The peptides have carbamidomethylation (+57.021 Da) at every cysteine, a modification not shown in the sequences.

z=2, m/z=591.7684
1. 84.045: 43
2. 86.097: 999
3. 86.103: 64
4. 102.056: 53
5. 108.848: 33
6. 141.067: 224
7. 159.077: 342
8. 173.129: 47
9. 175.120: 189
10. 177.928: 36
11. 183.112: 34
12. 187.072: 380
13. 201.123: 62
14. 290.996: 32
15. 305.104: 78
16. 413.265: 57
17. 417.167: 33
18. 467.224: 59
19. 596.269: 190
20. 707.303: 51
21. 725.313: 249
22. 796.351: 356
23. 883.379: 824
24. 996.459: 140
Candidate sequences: {"GEISAEEYER": 0.99}
Modifications: none
Calculated monoisotopic mass: 1181.5200 Da
Share of listed intensity explained: 88%
Bond coverage: 7 of 9
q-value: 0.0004
Neutral mass: 1181.522 Da
Residues whose order the peaks leave open: G1-E2, Y8-E9
Matched peaks:
y1	175.120
y3	467.224
y4	596.269
y5	725.313
y6	796.351
y7	883.379
y8	996.459
b2	187.072
y5-H2O	707.303
a2	159.077
internal IS-CO	173.129
internal IS-H2O	183.112
internal IS	201.123
immonium E-H2O	84.045
immonium L/I	86.097
immonium E	102.056

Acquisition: The origin of the sample is Sordaria macrospora. Sample conditions: genotype: wild type; medium: SWG medium. Enzyme used for proteolysis: trypsin. Spectra were acquired by HCD fragmentation; the instrument was Q Exactive HF.